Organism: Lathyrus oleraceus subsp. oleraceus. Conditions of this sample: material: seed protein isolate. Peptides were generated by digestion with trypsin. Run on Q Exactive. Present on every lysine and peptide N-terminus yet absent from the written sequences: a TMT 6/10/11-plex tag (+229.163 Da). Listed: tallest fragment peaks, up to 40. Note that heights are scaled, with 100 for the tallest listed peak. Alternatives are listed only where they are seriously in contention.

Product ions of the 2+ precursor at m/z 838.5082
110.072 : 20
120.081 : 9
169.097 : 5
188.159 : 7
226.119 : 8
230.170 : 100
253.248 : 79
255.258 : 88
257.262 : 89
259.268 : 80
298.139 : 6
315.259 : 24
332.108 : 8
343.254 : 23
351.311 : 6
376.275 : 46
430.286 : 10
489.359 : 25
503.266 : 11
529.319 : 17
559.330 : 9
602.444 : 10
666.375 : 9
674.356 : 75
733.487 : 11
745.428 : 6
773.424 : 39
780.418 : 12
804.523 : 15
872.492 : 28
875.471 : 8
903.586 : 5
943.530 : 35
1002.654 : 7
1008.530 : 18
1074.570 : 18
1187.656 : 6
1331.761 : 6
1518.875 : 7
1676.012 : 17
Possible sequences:
#1 ISEDVVAMLLK | confident
Theoretical neutral mass: 1674.9996 Da; Intensity explained: 52%; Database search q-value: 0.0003; Protein's organism: Pisum sativum; Precursor neutral mass: 1675.002 Da
Identified fragments:
230.170,intact tag
315.259,a1
332.108,internal-SED
343.254,b1
376.275,y1
430.286,b2
489.359,y2
559.330,b3
602.444,y3
674.356,b4
733.487,y4
745.428,a5
773.424,b5
804.523,y5
872.492,b6
903.586,y6
943.530,b7
1002.654,y7
1074.570,b8
1187.656,b9
1676.012,precursor